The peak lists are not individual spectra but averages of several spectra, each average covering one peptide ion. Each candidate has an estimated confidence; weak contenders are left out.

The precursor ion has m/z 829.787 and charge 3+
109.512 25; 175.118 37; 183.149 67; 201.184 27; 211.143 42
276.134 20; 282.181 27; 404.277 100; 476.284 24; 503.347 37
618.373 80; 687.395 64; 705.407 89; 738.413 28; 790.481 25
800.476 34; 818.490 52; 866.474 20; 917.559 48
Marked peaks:
mz,ion
175.118,y1
183.149,internal PL-CO
211.143,internal PL
276.134,internal FQ
282.181,internal PLA
404.277,b1
476.284,y4
503.347,b2
618.373,b3
687.395,b4-H2O
705.407,b4
738.413,y6
800.476,b5-H2O
818.490,b5
866.474,y7
917.559,b6
Call: (+304.21)-VVDSLVPLAEM(+15.99)FQYVSTLR
Probability: 0.99
Mods: an iTRAQ 8-plex tag on the N-terminus and oxidation on M11 | Share of listed intensity explained: 91% | Bonds covered: 10 of 18 | Source protein: Elongation factor G, chloroplastic (CPEFG, Q9SI75) | Position in protein: 729-747 | Taxon: Arabidopsis thaliana | Residues whose order the peaks leave open: P7-F12, Y14-V15, S16-L18

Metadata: Sample: Arabidopsis thaliana. Fragmentation technique: HCD.